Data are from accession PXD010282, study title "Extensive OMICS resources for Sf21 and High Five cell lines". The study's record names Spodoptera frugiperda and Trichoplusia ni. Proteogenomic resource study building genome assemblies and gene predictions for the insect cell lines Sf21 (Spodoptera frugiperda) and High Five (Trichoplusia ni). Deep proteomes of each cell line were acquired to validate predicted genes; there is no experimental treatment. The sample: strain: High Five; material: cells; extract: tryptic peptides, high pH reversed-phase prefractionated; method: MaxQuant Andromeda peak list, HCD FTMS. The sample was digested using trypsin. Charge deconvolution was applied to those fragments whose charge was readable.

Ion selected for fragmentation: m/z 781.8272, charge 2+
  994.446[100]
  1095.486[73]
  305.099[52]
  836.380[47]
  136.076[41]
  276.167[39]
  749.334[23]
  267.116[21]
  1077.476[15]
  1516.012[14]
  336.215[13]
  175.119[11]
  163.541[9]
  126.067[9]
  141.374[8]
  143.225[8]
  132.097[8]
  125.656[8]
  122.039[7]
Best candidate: (ac)-MMYTGTSTEQDTR (prob. 0.99)
Formula: C62H99N17O26S2
Calculated monoisotopic mass: 1561.6389 Da
Bond coverage: 7 of 12
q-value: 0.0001
Precursor neutral mass: 1561.640 Da
Order not fixed by the main ion series: M1-M2, G5-T6, T8-D11
Peak annotations:
175.119 y1
276.167 y2
749.334 y6
836.380 y7
994.446 y9
1095.486 y10
305.099 b2
1077.476 y10-H2O
136.076 Y immonium